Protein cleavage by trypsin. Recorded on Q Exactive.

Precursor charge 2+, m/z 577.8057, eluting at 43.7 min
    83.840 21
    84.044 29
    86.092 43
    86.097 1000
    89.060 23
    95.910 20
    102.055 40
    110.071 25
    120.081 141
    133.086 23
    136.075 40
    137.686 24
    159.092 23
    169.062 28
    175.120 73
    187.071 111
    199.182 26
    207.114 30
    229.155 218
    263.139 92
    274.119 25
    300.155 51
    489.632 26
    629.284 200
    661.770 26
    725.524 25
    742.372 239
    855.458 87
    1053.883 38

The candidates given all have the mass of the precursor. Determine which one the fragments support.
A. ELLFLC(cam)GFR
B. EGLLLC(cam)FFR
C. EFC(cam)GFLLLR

B.

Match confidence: confident
Annotated peaks: imm L/I = 86.097 | y5 = 742.372 | y4 = 629.284 | imm F = 120.081 | b2 = 187.071 | y6 = 855.458 | y1 = 175.120 | b3 = 300.155 | a1 = 102.055 | imm E-H2O = 84.044 | b2-H2O = 169.062